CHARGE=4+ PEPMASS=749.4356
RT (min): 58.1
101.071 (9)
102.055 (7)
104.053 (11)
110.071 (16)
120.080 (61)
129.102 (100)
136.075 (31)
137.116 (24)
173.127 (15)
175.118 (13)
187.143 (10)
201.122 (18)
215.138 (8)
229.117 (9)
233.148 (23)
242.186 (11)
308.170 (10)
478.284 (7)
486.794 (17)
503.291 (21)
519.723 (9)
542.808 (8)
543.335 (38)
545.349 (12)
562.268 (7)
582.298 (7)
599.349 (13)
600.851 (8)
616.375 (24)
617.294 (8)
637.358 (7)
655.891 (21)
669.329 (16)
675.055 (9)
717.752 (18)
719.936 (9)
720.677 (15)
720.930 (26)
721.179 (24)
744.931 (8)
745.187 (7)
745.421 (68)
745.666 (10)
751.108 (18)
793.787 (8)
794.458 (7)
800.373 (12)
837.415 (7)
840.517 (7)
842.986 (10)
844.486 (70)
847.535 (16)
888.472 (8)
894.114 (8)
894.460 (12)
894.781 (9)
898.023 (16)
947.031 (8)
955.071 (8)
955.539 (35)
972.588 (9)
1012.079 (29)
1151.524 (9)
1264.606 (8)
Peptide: DLRGKKKEELLKQLDDLKVELSQLR
ID confidence: high
Modifications: none | Formula: C131H232N38O41 | Calculated mass: 2993.7237 Da | Error: -3.5 ppm | Precursor neutral mass: 2993.713 Da | Order taken from the database: R3-E8, Q13-L14, S22-L24
Ions assigned: 844.486 y7 | 745.421 y6 | 543.335 y9²⁺ | 955.539 b16²⁺ | 1012.079 b17²⁺ | 720.930 y24⁴⁺ M+1 | 721.179 y24⁴⁺ M+2 | 616.375 y5 | 503.291 y4 | 655.891 b11²⁺ | 201.122 a2 | 717.752 b18³⁺ | 486.794 y8²⁺ | 898.023 b15²⁺ | 720.677 y24⁴⁺ | 599.349 b10²⁺ | 175.118 y1 | 242.186 LK internal | 842.986 y14²⁺ | 719.936 b12²⁺ | 101.071 Q immonium | 675.055 b17³⁺ | 229.117 b2 | 972.588 y8 | 793.787 b20³⁺ | 600.851 y10²⁺ | 744.931 prec-H2O⁴⁺ | 947.031 b16-NH3²⁺ | 542.808 b9²⁺ | 637.358 b16³⁺ | 102.055 E immonium | 840.517 b14²⁺ | 745.187 prec-NH3⁴⁺ | 478.284 b8²⁺

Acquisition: Sample source (organism): Homo sapiens. Recorded for this sample: material: cell lysate; method: SILAC, Q Exactive; silac pair: MCF-10A vs MCF-7. The proteins had been digested by trypsin. Fragment ions were generated by HCD.